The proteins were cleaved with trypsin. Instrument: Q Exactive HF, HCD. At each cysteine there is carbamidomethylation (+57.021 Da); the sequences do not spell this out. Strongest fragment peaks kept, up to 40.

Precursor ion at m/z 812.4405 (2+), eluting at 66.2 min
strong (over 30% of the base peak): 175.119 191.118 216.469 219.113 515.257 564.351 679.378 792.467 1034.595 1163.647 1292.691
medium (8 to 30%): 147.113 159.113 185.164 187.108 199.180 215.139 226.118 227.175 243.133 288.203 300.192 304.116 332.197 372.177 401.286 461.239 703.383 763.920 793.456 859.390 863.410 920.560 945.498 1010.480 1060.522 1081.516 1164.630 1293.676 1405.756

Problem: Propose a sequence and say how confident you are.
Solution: AFLEENKLDYIIR
Estimated probability: 99%

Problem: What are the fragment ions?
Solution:
ion	m/z
y_1	175.119
a_2	191.118
int(II-CO)	199.180
int(LE-CO)	215.139
b_2	219.113
int(II)	227.175
int(LE)	243.133
y_2	288.203
b_3	332.197
int(LEE)	372.177
y_3	401.286
b_4	461.239
y_4	564.351
y_5	679.378
y_11²⁺	703.383
y_6	792.467
y_7	920.560
b_8	945.498
y_8	1034.595
b_9	1060.522
y_9	1163.647
y_10	1292.691
y_11	1405.756

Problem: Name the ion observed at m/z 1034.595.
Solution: The identity of the m/z 1034.595 peak is y_8: the last 8 residues (NKLDYIIR), charge 1+.

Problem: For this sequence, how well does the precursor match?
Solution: Referenced to the computed m/z of 812.4407, the error is -0.2 ppm.

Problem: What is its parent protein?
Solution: Serine/threonine-protein phosphatase (PPP5C, F1N719), residues 413 to 425.